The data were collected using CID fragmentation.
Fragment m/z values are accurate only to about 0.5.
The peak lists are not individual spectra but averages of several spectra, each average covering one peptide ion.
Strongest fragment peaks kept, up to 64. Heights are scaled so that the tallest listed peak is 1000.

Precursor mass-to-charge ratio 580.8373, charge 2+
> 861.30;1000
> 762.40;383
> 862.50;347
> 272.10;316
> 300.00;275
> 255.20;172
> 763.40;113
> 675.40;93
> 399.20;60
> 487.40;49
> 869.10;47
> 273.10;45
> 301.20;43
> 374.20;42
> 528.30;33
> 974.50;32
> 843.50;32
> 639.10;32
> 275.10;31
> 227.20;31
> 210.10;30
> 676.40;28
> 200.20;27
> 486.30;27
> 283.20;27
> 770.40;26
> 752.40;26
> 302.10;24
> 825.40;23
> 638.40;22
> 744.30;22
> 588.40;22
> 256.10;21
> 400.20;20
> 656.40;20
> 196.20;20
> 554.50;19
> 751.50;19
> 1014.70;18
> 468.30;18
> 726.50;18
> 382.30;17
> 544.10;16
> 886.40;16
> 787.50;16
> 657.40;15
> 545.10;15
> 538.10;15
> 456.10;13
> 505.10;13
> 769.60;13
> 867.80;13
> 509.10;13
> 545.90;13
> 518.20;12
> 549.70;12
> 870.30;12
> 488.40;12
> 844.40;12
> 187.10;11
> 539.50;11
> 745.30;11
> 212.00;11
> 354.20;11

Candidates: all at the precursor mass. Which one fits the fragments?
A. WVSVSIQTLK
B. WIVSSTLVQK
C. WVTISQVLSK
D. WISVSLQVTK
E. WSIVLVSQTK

B, WIVSSTLVQK.

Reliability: confident, 99%
Annotation:
ion	m/z
a2+	272.10
y2+	275.10
b2+	300.00
y3+	374.20
b3+	399.20
b3+ M+1	400.20
b4+	486.30
y4+	487.40
y4+ M+1	488.40
y5+	588.40
b6-H2O+	656.40
y6+	675.40
y6+ M+1	676.40
y7-H2O+	744.30
y7-H2O+ M+1	745.30
y7+	762.40
y7+ M+1	763.40
b7-NH3+	770.40
y8-H2O+	843.50
y8+	861.30
y9+	974.50